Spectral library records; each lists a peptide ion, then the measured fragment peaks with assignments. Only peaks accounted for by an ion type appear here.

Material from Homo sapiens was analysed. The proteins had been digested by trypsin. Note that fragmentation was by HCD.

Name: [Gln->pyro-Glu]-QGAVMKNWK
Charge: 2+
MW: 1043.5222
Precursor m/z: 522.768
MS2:
129.1024 ... 100 y1-H2O
130.0865 ... 36 y1-NH3
147.1131 ... 38 y1
159.0921 ... 33 imm. W
311.1714 ... 95 a4
333.1926 ... 35 y2
339.1656 ... 73 b4
374.1844 ... 11 int MKN
403.2242 ... 11 y6++
430.2091 ... 11 y3-NH3
447.2372 ... 50 y3
557.3187 ... 9 y4-H2O
575.3309 ... 36 y4
706.3693 ... 69 y5
712.3444 ... 9 b7
//
Reliability: firm, 99%

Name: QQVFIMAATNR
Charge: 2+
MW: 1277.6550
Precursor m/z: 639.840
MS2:
120.0820 ... 10 imm. F
175.1203 ... 12 y1
219.1507 ... 4 int VF-CO
239.1155 ... 35 b2-H2O
240.0993 ... 36 b2-NH3
247.1462 ... 4 int VF
257.1262 ... 21 b2
289.1646 ... 5 y2
338.1855 ... 16 b3-H2O
339.1685 ... 59 b3-NH3
356.1966 ... 9 b3
390.2112 ... 8 y3
461.2497 ... 18 y4
485.2543 ... 10 b4-H2O
486.2384 ... 24 b4-NH3
532.2880 ... 42 y5
598.3351 ... 5 b5-H2O
599.3285 ... 8 b5-NH3
630.8341 ... 77 precursor-H2O++
663.3292 ... 100 y6
776.4141 ... 60 y7
923.4837 ... 83 y8
1022.5540 ... 65 y9
//
Reliability: firm, 99%